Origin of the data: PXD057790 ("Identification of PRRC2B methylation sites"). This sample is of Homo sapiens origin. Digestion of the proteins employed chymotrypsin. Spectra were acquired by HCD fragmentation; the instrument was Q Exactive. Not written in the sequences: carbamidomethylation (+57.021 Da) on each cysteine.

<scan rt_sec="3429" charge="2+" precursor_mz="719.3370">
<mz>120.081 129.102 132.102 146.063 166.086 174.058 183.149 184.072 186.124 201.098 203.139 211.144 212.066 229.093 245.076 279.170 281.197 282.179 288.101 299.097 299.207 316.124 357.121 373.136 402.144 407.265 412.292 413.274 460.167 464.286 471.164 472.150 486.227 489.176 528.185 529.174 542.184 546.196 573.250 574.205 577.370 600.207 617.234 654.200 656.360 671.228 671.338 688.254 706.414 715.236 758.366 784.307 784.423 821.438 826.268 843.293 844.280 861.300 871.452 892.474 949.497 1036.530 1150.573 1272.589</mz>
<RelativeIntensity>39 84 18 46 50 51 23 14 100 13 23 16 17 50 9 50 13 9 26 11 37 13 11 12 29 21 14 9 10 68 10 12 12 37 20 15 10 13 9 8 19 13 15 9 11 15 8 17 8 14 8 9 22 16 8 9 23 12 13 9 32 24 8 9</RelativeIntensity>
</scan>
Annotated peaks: y1 +F at 166.086, y2 +L at 279.170, y3 +K at 407.265, y4 +G at 464.286, y5 +I at 577.370, y6 +E at 706.414, y7 +D at 821.438, y8 +A at 892.474, y9 +G at 949.497, y10 +S at 1036.530, y11 +N at 1150.573, b1 +(ac)-M at 174.058, b2 +N at 288.101, b3 +N at 402.144, b4 +S at 489.176, b5 +G at 546.196, b6 +A at 617.234, b8 +DE at 861.300, b12 at 1272.589, b4-H2O at 471.164, b4-NH3 at 472.150, b5-H2O at 528.185, b5-NH3 at 529.174, b6-NH3 at 600.207, b7-NH3 at 715.236, b8-H2O at 843.293, b8-NH3 at 844.280, a1 at 146.063, internal GK at 186.124, internal NN-CO at 201.098, internal NN at 229.093, internal DE at 245.076, internal IGK at 299.207, internal NNS at 316.124, internal GADE at 373.136, internal IGKL at 412.292, Imm-F at 120.081
Possible identities:
1. (ac)-MNNSGADEIGKLF	99%
Modifications: acetylation on the N-terminus
Calculated mass: 1436.6606 Da
Mass error: -0.8 ppm
Intensity explained: 69%
Source protein: DAZ-associated protein 1 (DAZAP1, Q96EP5)
Position in protein: 1-13
Protein's organism: Homo sapiens
Order not shown by the fragments: none